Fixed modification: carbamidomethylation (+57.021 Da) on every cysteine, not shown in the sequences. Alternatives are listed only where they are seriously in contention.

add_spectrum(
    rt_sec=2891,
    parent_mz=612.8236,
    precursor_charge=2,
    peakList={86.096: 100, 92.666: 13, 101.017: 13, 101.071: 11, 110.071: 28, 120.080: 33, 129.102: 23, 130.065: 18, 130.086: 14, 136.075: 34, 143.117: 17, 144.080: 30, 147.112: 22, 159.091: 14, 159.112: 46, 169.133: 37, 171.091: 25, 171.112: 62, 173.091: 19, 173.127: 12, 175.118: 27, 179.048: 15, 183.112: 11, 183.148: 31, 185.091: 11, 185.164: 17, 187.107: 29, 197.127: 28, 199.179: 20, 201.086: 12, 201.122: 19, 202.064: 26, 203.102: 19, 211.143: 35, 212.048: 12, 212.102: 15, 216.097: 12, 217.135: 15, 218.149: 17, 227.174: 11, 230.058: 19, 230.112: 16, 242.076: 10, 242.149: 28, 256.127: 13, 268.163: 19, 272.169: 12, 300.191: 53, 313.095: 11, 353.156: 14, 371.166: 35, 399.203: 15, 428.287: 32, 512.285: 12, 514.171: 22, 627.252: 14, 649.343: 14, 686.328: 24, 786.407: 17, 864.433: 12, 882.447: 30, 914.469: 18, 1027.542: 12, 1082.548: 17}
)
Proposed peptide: LGATPVAMLHTN 70%
Peak identities: 86.10 = imm(L/I) | 110.07 = imm(H) | 143.12 = a2 | 171.11 = b2 | 212.10 = internal-GAT-H2O | 216.10 = y2-H2O | 230.11 = internal-GAT | 242.15 = b3 | 268.16 = internal-PVA | 353.16 = y3-H2O | 371.17 = y3 | 399.20 = internal-PVAM | 512.29 = internal-PVAML | 649.34 = internal-PVAMLH | 686.33 = y6 | 864.43 = y8-H2O | 882.45 = y8

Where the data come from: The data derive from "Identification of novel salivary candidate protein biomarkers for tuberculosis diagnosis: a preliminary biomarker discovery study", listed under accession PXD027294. This sample is of Homo sapiens origin. Salivary proteins methanol/chloroform precipitated, FASP trypsin digestion, C18 desalting; nanoLC C18 (60 min 6-40% acetonitrile gradient) on Q Exactive Orbitrap, top-10 data-dependent acquisition, positive mode. Conditions of this sample: material: saliva. The sample was digested using trypsin. The peptide ions were fragmented by HCD; the mass spectrometer was Q Exactive.